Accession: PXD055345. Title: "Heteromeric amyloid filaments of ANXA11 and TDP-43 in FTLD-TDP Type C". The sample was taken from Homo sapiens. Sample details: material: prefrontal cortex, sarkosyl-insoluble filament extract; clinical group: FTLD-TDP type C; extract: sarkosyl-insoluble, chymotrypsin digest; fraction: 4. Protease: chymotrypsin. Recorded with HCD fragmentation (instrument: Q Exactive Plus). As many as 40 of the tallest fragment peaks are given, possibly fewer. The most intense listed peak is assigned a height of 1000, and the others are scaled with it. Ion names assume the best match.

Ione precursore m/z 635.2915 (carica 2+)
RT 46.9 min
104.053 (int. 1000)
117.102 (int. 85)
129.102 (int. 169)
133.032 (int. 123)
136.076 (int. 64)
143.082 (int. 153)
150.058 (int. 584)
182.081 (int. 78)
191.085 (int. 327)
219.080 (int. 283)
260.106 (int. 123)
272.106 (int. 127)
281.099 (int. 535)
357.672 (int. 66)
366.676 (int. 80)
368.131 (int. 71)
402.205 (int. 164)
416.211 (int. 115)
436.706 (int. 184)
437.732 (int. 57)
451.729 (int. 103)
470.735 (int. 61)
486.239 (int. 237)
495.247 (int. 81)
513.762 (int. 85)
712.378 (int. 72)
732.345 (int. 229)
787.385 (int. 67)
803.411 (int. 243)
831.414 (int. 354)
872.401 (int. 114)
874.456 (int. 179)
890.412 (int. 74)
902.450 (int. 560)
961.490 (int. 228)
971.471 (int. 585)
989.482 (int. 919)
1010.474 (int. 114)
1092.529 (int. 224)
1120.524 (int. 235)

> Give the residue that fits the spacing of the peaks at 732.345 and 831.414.
A difference of 99.069 is observed; it matches valine (V), residue mass 99.068.

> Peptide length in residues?
Number of residues: 11.

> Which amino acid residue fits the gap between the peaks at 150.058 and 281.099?
Gap 131.041: methionine (M), residue mass 131.040.

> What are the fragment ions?
ion	m/z
M immonium	104.053
b9	989.482
b9-H2O	971.471
y1	150.058
b8	902.450
y2	281.099
b7	831.414
SM-CO internal	191.085
SM internal	219.080
b9-H2O++	486.239
b10	1120.524
b6	732.345
a9	961.490
a10	1092.529
a8	874.456
b2	260.106
b7++	416.211
y9	1010.474
b8++	451.729
b9++	495.247
b6++	366.676
y3	368.131
b6-H2O++	357.672

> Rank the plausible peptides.
VC(cam)QRSTVASMM
How sure: 99%

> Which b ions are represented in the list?
b2, b6, b7, b8, b9 and b10.